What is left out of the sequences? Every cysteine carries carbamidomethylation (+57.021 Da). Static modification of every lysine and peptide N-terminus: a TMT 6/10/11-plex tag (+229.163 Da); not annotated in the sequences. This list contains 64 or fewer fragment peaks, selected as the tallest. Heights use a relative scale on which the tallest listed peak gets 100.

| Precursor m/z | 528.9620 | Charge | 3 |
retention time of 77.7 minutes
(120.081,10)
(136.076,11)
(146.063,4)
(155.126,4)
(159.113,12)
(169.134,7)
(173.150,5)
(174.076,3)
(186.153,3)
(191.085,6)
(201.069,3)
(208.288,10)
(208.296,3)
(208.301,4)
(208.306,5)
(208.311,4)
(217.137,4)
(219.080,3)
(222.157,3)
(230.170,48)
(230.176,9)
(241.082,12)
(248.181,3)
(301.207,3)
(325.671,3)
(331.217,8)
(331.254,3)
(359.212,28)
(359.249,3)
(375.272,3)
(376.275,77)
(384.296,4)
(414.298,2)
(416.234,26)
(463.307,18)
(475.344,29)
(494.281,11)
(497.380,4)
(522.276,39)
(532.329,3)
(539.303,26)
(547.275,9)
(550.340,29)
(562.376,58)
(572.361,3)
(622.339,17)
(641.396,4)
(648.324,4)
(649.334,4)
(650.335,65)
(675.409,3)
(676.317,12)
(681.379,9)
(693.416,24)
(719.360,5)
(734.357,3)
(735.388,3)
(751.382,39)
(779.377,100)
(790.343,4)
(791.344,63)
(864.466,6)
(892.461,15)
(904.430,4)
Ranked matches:
  EYQELMSVK (99%)
Chemical formula: C65[13C]8H119N13[15N]2O21S
Precursor error: +0.4 ppm
Labelled peaks:
376.275 → y_1
475.344 → y_2
562.376 → y_3
693.416 → y_4
359.212 → b_1
522.276 → b_2
650.335 → b_3
779.377 → b_4
892.461 → b_5
359.249 → y_1-NH3
675.409 → y_4-H2O
331.217 → a_1
494.281 → a_2
622.339 → a_3
751.382 → a_4
864.466 → a_5
191.085 → internal-MS-CO
201.069 → internal-MS-H2O
219.080 → internal-MS
136.076 → immonium Y
230.170 → tag ion

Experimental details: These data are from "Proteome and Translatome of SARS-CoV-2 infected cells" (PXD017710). The sample is from Homo sapiens. Recorded for this sample: run type: fraction series; material: cells; fraction: 3. Digestion: trypsin. Tandem mass spectra were obtained on Q Exactive HF by means of HCD fragmentation.